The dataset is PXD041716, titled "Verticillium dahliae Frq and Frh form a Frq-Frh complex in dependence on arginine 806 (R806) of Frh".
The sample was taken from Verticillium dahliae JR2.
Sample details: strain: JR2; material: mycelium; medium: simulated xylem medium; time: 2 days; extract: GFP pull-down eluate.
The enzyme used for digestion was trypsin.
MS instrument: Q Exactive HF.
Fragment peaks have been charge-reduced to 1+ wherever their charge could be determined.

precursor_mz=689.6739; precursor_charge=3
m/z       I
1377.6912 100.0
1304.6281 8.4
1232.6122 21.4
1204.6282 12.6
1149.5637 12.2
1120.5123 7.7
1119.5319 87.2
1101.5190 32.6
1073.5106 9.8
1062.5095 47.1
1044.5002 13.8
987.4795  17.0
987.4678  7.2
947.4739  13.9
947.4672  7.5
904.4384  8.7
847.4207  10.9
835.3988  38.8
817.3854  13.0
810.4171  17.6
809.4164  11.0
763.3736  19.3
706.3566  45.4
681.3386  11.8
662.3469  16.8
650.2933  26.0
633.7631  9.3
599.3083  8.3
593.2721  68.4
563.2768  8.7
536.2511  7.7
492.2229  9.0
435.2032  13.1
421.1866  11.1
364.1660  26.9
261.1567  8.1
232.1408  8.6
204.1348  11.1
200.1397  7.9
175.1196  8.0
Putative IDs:
1. (cam)-APVHHFTGTNIELGTAC(cam)GK (confidence 0.50)
2. APVHH(cam)FTGTNIELGTAC(cam)GK (confidence 0.10)
3. APVH(cam)HFTGTNIELGTAC(cam)GK (confidence 0.10)
The fragments leave the site open.
Marked peaks, taking the likeliest candidate:
mz,ion
204.1348,y2
364.1660,y3
435.2032,y4
536.2511,y5
593.2721,y6
599.3083,b5
681.3386,b12²⁺
706.3566,y7
817.3854,y8-H2O
835.3988,y8
847.4207,b7
904.4384,b8
987.4795,b9-H2O
1101.5190,b10-H2O
1119.5319,b10
1204.6282,a11
1232.6122,b11
1304.6281,y13-NH3